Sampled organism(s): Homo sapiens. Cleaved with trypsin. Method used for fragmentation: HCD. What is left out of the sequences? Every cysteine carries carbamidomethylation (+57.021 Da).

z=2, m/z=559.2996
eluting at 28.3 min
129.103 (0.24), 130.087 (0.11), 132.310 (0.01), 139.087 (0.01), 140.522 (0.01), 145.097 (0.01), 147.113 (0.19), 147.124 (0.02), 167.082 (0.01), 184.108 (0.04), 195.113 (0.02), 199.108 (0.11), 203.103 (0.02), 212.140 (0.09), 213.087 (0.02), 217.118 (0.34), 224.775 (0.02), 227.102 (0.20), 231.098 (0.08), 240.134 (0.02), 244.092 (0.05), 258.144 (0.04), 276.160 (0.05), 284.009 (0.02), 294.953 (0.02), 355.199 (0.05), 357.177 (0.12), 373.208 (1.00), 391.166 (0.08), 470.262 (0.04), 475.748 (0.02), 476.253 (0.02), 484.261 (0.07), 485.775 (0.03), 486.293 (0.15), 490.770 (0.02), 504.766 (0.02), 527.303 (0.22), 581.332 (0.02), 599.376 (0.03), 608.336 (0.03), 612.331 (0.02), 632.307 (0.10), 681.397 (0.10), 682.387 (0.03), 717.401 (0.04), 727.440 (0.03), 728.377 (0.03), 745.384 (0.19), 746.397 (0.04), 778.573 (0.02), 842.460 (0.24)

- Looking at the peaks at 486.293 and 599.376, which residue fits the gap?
  That is a gap of 113.083, so it matches leucine or isoleucine (L/I) (residue mass 113.084).

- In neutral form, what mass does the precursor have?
  Neutral mass = 2 × (m/z − 1.00728) = 1116.585 Da.

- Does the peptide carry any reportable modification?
  Yes. The peptide carries the following: oxidation on M1.

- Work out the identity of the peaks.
  y1-H2O	129.10
y1-NH3	130.09
y1	147.11
internal PE-CO	199.11
b2-CH4SO	212.14
internal PE	227.10
internal DQ	244.09
y2-H2O	258.14
y2	276.16
y3-H2O	355.20
internal DQL	357.18
y3	373.21
b3	391.17
internal DQLL	470.26
y4	486.29
precursor-CH4SO 2+	527.30
y5	599.38
b5	632.31
b6-CH4SO	681.40
a6	717.40
y6	727.44
b6	745.38

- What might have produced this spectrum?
  M(ox)KDQLLPEK (0.99)